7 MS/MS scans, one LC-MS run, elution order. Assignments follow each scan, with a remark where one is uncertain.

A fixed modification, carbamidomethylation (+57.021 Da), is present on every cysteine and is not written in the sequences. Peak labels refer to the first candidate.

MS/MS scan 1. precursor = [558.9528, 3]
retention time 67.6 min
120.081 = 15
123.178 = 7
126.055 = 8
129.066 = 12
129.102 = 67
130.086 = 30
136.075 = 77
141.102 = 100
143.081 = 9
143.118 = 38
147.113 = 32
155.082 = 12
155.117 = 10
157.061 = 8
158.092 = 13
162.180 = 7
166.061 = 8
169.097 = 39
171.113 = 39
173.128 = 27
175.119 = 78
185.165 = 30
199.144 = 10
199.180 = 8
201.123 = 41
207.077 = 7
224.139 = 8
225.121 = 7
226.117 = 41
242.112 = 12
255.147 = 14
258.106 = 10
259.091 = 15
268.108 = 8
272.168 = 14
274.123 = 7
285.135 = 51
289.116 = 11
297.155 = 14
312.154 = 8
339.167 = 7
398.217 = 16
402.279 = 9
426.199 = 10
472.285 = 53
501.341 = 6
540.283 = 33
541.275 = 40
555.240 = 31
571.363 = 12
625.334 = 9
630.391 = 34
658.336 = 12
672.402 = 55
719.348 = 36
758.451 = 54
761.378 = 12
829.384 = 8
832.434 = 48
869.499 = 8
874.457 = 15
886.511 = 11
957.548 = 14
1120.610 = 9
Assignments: immonium Y (136.075), a2 (141.102), y1-NH3 (158.092), b2 (169.097), y1 (175.119), b3 (226.117), internal GAE (258.106), b4 (297.155), y3 (402.279), b5 (426.199), b6 (555.240), y10^2 (625.334), y5 (630.391), y6 (758.451), y7 (886.511), y8 (957.548), y9 (1120.610)
Likeliest peptide: [Delta:H(2)C(2)]-AAGAEEYAQQEVVKR
Match confidence: 90%
Explained intensity: 37%
Cleavages seen: 11 of 14
Source protein: 2',3'-cyclic-nucleotide 3'-phosphodiesterase (Cnp, P16330)
Protein positions: 261-275

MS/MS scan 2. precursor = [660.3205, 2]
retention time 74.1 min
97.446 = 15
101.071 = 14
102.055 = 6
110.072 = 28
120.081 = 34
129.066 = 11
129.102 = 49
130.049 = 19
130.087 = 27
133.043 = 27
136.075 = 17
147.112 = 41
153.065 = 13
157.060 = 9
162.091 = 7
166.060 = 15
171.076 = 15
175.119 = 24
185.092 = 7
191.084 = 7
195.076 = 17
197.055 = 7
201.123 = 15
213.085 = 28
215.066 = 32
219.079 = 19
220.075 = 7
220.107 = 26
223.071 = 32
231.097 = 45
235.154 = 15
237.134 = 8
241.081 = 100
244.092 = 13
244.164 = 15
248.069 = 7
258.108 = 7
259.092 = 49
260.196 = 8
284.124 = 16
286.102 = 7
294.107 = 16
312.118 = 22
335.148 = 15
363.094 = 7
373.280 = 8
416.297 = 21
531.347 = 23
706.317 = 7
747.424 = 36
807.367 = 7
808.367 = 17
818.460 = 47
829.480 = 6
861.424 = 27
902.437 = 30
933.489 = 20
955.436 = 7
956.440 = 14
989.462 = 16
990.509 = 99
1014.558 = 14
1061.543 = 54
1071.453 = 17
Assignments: internal AG-CO (101.071), immonium E (102.055), internal AG (129.066), y1-H2O (129.102), a1 (130.049), y1-NH3 (130.087), y1 (147.112), a2 (231.097), b2-H2O (241.081), internal AGD (244.092), b2 (259.092), y2 (260.196), b3-H2O (312.118), y3 (373.280), y5 (531.347), y7 (747.424), y8 (818.460), y9 (933.489), y10 (990.509), y11 (1061.543)
Likeliest peptide: [Acetyl]-DTAGDASESALLK
Match confidence: 80%

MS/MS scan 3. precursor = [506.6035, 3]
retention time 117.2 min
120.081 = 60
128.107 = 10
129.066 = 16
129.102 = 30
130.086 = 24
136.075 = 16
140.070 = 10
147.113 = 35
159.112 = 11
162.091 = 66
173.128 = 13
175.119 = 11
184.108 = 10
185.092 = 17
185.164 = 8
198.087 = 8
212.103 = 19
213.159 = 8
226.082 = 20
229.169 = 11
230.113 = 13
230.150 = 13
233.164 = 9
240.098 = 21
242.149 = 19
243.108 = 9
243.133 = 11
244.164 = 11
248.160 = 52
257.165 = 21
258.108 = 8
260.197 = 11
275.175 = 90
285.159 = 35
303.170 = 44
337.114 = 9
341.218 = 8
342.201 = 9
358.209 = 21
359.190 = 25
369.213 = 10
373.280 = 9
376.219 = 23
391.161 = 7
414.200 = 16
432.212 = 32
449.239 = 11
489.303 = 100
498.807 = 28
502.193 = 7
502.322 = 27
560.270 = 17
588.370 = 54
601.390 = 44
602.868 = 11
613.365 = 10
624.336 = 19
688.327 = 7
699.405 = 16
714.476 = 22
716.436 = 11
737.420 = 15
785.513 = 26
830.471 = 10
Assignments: immonium F (120.081), y1-H2O (129.102), y1-NH3 (130.086), y1 (147.113), a1 (162.091), internal VL-CO (185.164), internal QT-H2O (212.103), internal VL (213.159), internal QT (230.113), y2-H2O (230.150), internal EQ-H2O (240.098), internal LQ (242.149), internal QN (243.108), internal LE (243.133), y2 (248.160), internal EQ (258.108), a2 (275.175), b2-H2O (285.159), b2 (303.170), internal QVL (341.218), y3-H2O (358.209), y3-NH3 (359.190), y3 (376.219), b3-H2O (414.200), b3 (432.212), y4 (489.303), b4 (560.270), y5 (588.370), b5 (688.327), y6-NH3 (699.405), y6 (716.436), y7 (830.471)
Likeliest peptide: [Acetyl]-FLEQQNQVLQTK
Match confidence: 85%
Explained intensity: 66%
Cleavages seen: 10 of 11

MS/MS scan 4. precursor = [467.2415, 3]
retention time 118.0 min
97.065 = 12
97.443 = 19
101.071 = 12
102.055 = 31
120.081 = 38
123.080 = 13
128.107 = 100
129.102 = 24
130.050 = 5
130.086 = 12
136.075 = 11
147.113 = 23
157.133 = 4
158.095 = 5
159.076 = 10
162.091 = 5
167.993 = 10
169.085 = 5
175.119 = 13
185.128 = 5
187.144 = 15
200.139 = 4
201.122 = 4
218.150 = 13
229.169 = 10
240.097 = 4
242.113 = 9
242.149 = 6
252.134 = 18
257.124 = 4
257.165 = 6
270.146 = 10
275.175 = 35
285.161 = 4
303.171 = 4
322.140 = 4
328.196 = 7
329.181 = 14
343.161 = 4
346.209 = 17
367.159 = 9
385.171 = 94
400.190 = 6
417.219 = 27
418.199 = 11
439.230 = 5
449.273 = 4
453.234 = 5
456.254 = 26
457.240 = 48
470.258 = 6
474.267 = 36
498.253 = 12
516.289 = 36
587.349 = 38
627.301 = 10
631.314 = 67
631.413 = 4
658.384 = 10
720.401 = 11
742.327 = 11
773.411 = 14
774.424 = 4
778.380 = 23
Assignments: immonium Q (101.071), immonium E (102.055), a1 (128.107), y1-H2O (129.102), y1-NH3 (130.086), y1 (147.113), internal AL-CO (157.133), internal AL (185.128), y2-H2O (200.139), y2-NH3 (201.122), y2 (218.150), a2 (242.149), b2-H2O (252.134), internal QQ (257.124), b2 (270.146), y3-H2O (328.196), y3-NH3 (329.181), internal NDL (343.161), y3 (346.209), b3-H2O (367.159), b3 (385.171), y4-H2O (456.254), y4-NH3 (457.240), a4 (470.258), y4 (474.267), b4 (498.253), y5 (587.349), b5 (627.301), y6 (658.384), b6 (742.327), y7 (773.411)
Likeliest peptide: [Acetyl]-LNDLEDALQQAK
Match confidence: 85%
Explained intensity: 59%
Cleavages seen: 10 of 11
Source protein: Keratin, type II cytoskeletal 1 (KRT1, P04264)
Protein positions: 444-455

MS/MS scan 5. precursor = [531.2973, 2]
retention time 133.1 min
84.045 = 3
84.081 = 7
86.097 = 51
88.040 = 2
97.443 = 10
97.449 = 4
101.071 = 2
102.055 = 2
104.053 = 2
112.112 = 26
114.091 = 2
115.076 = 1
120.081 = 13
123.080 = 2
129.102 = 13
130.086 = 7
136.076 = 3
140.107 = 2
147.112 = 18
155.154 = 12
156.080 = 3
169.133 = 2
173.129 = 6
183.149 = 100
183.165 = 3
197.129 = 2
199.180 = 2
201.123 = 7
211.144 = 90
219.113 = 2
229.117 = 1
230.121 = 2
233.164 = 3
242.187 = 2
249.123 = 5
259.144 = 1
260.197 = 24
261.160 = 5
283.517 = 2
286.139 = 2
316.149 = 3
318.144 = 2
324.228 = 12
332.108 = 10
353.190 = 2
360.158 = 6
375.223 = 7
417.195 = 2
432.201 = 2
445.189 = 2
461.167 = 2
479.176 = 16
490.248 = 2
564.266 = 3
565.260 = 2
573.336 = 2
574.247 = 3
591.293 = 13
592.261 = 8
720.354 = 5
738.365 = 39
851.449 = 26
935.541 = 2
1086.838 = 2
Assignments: immonium K-NH3 (84.081), immonium L/I (86.097), immonium D (88.040), a1 (112.112), immonium F (120.081), y1-H2O (129.102), y1-NH3 (130.086), b1 (140.107), y1 (147.112), a2 (183.149), internal DI-CO (201.123), b2 (211.144), internal DI (229.117), internal IF-CO (233.164), y2-H2O (242.187), internal FT (249.123), y2 (260.197), internal IF (261.160), b3 (324.228), internal TDD (332.108), y3 (375.223), internal TDDI (445.189), internal FTDD (479.176), y4 (490.248), y5 (591.293), y6-H2O (720.354), y6 (738.365), y7 (851.449)
Likeliest peptide: [Delta:H(2)C(2)]-LAIFTDDIK
Match confidence: 85%
Explained intensity: 83%
Cleavages seen: 8 of 8
Source protein: Syntaxin-1B (Stx1b, P61264)
Protein positions: 173-181

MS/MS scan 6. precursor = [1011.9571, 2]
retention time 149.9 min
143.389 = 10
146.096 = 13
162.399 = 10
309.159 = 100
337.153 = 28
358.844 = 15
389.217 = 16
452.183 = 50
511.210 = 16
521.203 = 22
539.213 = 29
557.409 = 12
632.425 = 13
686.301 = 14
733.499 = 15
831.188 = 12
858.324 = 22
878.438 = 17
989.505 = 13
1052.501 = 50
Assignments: a2 (309.159), b2 (337.153), y4 (389.217), b3 (452.183), b4-H2O (521.203), b4 (539.213), b7 (858.324), y9 (878.438), y11 (1052.501)
Likeliest peptide: [Delta:H(2)C(2)]-YFDSFGDLSSASAIM[Oxidation]GNAK
Match confidence: 40%

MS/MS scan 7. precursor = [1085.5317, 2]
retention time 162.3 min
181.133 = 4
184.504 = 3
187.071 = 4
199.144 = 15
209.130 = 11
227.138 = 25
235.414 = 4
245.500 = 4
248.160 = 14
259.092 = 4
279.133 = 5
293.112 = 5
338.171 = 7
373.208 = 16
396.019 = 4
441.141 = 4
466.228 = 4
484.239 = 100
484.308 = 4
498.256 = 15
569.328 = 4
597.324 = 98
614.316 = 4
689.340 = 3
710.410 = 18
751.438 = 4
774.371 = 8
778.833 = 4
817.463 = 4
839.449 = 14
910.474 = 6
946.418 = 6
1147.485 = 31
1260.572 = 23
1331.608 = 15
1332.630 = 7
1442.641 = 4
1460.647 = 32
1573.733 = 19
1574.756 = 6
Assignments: a2 (199.144), b2-H2O (209.130), b2 (227.138), y2 (248.160), b3-H2O (338.171), b4-H2O (466.228), b4 (484.239), y4 (498.256), a5 (569.328), b5 (597.324), b6 (710.410), y6 (774.371), b7 (839.449), y8 (946.418), y10 (1147.485), y11 (1260.572), y12 (1331.608), y13-H2O (1442.641), y13 (1460.647), y14 (1573.733)
Likeliest peptide: [Delta:H(2)C(2)]-VTEQLIEAISNGDFESYTK
Match confidence: 90%
Explained intensity: 83%
Cleavages seen: 11 of 18
Source protein: Calcium/calmodulin-dependent protein kinase type II subunit alpha (Camk2a, P11798)
Protein positions: 353-371

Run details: Organism(s): Mus musculus. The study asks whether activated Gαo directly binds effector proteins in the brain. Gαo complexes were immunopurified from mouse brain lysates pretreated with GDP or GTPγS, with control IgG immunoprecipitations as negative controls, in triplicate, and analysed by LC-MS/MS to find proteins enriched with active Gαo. The digesting enzyme was trypsin. MS2 spectra: HCD, acquired on Q Exactive Plus.